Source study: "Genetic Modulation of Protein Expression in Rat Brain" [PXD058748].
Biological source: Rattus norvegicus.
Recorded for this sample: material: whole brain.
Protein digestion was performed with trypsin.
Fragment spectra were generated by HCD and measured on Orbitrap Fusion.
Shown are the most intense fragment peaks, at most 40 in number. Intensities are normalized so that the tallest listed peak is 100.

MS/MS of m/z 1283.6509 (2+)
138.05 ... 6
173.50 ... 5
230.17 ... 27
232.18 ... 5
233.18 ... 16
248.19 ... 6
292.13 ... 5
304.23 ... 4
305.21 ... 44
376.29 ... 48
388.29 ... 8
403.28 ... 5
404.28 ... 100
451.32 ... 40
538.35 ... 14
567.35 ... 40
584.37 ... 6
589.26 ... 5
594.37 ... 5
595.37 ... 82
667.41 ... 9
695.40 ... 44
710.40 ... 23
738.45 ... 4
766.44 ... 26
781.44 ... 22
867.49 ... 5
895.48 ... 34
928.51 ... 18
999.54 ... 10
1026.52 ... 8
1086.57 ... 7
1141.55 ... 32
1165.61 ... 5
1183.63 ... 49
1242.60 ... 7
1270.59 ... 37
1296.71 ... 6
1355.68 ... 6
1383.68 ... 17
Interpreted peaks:
451.32 → y_1
538.35 → y_2
595.37 → y_3
710.40 → y_4
781.44 → y_5
928.51 → y_6
999.54 → y_7
1086.57 → y_8
1183.63 → y_9
1296.71 → y_10
404.28 → b_1
567.35 → b_2
695.40 → b_3
766.44 → b_4
895.48 → b_5
1026.52 → b_6
1141.55 → b_7
1270.59 → b_8
1383.68 → b_9
1165.61 → y_9-H2O
376.29 → a_1
667.41 → a_3
738.45 → a_4
867.49 → a_5
1242.60 → a_8
1355.68 → a_9
292.13 → int YQ
589.26 → int PSAFAD
305.21 → whole tag
First choice: (+304.21)-VYQAEMDELPSAFADGSK(+304.21)
Assignment confidence: secure, 99%
Also possible: none
Modified residues: a TMTpro tag on the N-terminus and a TMTpro tag on K18 | Chemical formula: C101[13C]14H178N22[15N]4O37S | Mass error: -1.8 ppm | Intensity explained: 89% | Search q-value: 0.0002 | Stretches of unproven order: none